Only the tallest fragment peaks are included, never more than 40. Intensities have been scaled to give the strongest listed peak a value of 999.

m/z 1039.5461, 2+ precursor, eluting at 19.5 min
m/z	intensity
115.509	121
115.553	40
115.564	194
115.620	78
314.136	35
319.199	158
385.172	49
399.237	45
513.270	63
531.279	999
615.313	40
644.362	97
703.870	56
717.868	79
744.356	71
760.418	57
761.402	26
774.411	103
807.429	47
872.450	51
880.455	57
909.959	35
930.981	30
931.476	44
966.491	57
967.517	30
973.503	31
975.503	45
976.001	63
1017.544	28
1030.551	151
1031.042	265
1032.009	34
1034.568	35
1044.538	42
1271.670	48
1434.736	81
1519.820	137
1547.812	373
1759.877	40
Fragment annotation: 319.199 [y3+]; 531.279 [y5+]; 644.362 [y6+]; 807.429 [y7+]; 1034.568 [y10+]; 399.237 [b3+]; 615.313 [b5+]; 744.356 [b6+]; 872.450 [b7+]; 973.503 [b8+]; 1044.538 [b9+]; 1271.670 [b12+]; 1434.736 [b13+]; 717.868 [b13++]; 1547.812 [b14+]; 774.411 [b14++]; 1759.877 [b16+]; 880.455 [b16++]; 930.981 [b17++]; 966.491 [b18++]; 513.270 [y5-H2O+]; 1017.544 [y10-NH3+]; 1519.820 [a14+]; 1030.551 [p-H2O++]; 1031.042 [p-NH3++]; 314.136 [internal PDT]; 385.172 [internal PDTA]; 931.476 [b17++ 13C]
Putative peptide: RLESEEKTAGGLYIPDTAK, probability 0.99
Mods: none
Matched intensity: 81%
Bonds covered: 12 of 18
Taxon: Nitratidesulfovibrio vulgaris
Precursor neutral mass: 2077.078 Da
Order not fixed by the main ion series: R1-E3, S4-E5, G10-L12, P15-D16

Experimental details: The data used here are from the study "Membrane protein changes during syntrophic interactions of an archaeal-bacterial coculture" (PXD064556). Species in the dataset: Nitratidesulfovibrio vulgaris str. Hildenborough and Methanococcus maripaludis S2. Sample conditions: material: whole cells; medium: CCMA medium, anaerobic, 37 °C; time: stationary phase. Proteins were subjected to digestion with trypsin. Run on Orbitrap Exploris 480, fragmented with HCD.